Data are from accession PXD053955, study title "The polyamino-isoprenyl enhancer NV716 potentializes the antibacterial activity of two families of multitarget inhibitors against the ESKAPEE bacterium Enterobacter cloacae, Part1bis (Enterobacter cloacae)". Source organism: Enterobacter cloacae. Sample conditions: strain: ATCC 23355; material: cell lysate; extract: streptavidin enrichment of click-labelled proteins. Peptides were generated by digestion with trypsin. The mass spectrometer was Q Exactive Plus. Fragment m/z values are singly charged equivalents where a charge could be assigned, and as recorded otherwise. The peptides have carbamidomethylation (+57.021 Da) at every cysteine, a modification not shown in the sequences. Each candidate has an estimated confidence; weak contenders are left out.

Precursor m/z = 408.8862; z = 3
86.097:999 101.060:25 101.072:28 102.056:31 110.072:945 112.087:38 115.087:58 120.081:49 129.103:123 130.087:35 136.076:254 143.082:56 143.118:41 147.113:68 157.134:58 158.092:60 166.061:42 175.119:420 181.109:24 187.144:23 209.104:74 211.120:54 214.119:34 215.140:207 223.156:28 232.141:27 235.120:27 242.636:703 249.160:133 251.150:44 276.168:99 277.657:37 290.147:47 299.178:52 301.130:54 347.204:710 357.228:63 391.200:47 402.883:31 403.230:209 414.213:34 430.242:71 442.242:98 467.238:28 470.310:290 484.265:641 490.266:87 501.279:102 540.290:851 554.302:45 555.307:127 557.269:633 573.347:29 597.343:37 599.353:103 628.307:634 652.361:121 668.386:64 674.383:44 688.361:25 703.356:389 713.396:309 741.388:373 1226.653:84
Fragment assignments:
175.12	y1
276.17	y2
347.20	y3
484.27	y4
242.64	y4(2+)
597.34	y5
299.18	y5(2+)
668.39	y6
442.24	b4
557.27	b5
628.31	b6
741.39	b7
158.09	y1-NH3
467.24	y4-NH3
211.12	b2-NH3
713.40	a7
402.88	prec-H2O(3+)
181.11	HA-CO internal
209.10	HA internal
223.16	LH-CO internal
251.15	LH internal
86.10	Imm-L/I
110.07	Imm-H
112.09	Imm-R-NH3
Candidates, best first:
- ARVDDALHATR, 99%
Modified residues: none; Calculated monoisotopic mass: 1223.6371 Da; Error: -0.3 ppm; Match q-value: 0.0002; Measured neutral mass: 1223.637 Da; Order not fixed by the main ion series: A1-D4